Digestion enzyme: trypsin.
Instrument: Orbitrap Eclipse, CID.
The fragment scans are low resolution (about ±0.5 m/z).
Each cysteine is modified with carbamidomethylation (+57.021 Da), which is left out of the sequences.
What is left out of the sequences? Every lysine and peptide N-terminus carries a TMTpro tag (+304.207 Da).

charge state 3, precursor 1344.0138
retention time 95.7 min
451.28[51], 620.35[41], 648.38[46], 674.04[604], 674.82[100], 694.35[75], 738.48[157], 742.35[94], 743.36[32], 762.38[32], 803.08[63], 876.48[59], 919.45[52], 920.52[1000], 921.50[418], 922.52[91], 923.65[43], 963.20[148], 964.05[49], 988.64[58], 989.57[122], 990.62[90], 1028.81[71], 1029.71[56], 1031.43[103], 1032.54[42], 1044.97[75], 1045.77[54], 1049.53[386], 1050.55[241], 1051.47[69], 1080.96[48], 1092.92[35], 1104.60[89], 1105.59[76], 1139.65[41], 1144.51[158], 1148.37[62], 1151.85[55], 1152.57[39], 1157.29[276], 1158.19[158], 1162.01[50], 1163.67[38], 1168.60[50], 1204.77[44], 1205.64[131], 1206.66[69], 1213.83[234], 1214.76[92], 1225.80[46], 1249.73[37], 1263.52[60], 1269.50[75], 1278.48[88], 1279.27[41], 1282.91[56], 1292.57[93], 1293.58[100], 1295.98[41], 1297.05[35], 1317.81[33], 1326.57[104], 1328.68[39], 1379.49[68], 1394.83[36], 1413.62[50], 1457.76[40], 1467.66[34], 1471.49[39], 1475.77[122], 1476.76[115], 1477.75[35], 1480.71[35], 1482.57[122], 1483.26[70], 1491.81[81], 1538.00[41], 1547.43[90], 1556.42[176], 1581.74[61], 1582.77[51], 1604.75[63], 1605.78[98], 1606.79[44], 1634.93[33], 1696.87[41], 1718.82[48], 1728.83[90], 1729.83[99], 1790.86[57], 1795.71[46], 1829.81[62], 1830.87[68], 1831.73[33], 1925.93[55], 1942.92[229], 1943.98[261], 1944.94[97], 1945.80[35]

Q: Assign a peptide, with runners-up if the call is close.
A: ETINNLDTSSSDFTILQEIEEPSLEPENEK
Confidence: confident, 99%

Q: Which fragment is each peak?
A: y1 (451.28) | y3 (694.35) | y5 (920.52) | y6 (1049.53) | y8 (1249.73) | y9^2 (674.04) | y10 (1475.77) | y10^2 (738.48) | y11 (1604.75) | y17^2 (1151.85) | y19^2 (1282.91) | y20^2 (1326.57) | y26^2 (1634.93) | b3 (648.38) | b4 (762.38) | b5 (876.48) | b6 (989.57) | b7 (1104.60) | b8 (1205.64) | b9 (1292.57) | b12 (1581.74) | b13 (1728.83) | b15 (1942.92) | b18^2 (1157.29) | b19^2 (1213.83) | b20^2 (1278.48) | y9-H2O (1328.68) | y10-H2O (1457.76) | b15-NH3 (1925.93) | b15-H2O^2 (963.20) | a3 (620.35) | y5 isotope (921.50) | b6 isotope (990.62) | y6 isotope (1050.55) | b7 isotope (1105.59) | b8 isotope (1206.66) | y10 isotope (1476.76) | b12 isotope (1582.77) | b13 isotope (1729.83) | b15 isotope (1943.98)

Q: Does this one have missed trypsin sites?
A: No missed cleavages.

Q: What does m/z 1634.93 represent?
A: At m/z 1634.93: y26^2, corresponding to the last 26 residues (NLDTSSSDFTILQEIEEPSLEPENEK), charge 2+.

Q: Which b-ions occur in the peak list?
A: b3, b4, b5, b6, b7, b8, b9, b12, b13, b15, b18, b19 and b20.